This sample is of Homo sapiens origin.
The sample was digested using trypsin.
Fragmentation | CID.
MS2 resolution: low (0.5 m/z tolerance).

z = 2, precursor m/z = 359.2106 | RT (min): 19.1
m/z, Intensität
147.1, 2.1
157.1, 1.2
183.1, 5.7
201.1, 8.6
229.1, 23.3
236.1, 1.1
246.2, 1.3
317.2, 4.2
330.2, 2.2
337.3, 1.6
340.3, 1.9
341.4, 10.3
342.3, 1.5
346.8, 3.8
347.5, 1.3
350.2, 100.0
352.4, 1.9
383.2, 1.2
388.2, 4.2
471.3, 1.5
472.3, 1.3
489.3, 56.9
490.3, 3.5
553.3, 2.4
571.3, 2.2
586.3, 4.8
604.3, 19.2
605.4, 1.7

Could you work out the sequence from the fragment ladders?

Given a precursor m/z of 359.2106 and a charge of 2+, the neutral mass equals 716.407 Da.

Reading from the C-terminal end, the y series starts at water plus a proton (19.018):
y1 147.1: +128.1 = K/Q
y2 246.2: +99.1 = V
y3 317.2: +71.0 = A
y4 388.2: +71.0 = A
y5 489.3: +101.1 = T
y6 604.3: +115.0 = D
Final y -> MH+: 113.1 = L/I

The b-ion series, read from the N-terminus, with a start of 1.007 (one proton):
b2 229.1: +228.1 = tentatively D + L/I, or E + V, or M + P, or N + N, order unknown
b3 330.2: +101.1 = T
b ion 571.3: +241.1 = tentatively K/Q + L/I, order unknown
Going from the last b ion to the whole peptide (MH+ minus water): 128.1 = K/Q

Spectrum assigned to LDTAAVK (calc. 716.407 Da). These steps cannot tell L from I or K from Q.

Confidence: 0.99
Annotated peaks: 147.1 = y1, 201.1 = a2, 229.1 = b2, 246.2 = y2, 317.2 = y3, 330.2 = b3, 350.2 = p-H2O++, 388.2 = y4, 489.3 = y5, 490.3 = y5 isotope, 553.3 = b6-H2O, 571.3 = b6, 586.3 = y6-H2O, 604.3 = y6, 605.4 = y6 isotope